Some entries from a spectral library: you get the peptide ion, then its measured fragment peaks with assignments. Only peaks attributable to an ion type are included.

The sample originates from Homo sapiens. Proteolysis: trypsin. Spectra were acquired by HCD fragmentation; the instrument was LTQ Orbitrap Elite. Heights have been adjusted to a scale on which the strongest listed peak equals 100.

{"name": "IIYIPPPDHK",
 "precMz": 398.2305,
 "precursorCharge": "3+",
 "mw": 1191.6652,
 "peaks": [[129.103, 30, "y1-H2O"], [130.087, 17, "y1-NH3"], [136.076, 100, "imm(Y)"], [147.113, 22, "y1"], [167.118, 7, "int. PP-CO"], [183.150, 9, "int. IP-CO"], [195.114, 9, "int. PP"], [199.181, 70, "a2"], [211.144, 9, "int. IP"], [227.176, 53, "b2"], [249.160, 67, "int. IY-CO"], [253.094, 11, "int. DH"], [266.162, 26, "y2-H2O"], [277.156, 21, "int. IY"], [284.173, 43, "y2"], [288.151, 8, "y5-H2O++"], [297.156, 9, "y5++"], [310.141, 13, "int. PPD"], [345.683, 15, "y6++"], [350.147, 16, "int. PDH"], [390.240, 36, "b3"], [407.193, 18, "int. PPPD"], [447.199, 14, "int. PPDH"], [478.240, 14, "y4-H2O"], [496.253, 44, "y4"], [503.326, 3, "b4"], [544.253, 4, "int. PPPDH"], [575.294, 18, "y5-H2O"], [593.307, 65, "y5"], [690.357, 30, "y6"]]}
Chance of being right: 99%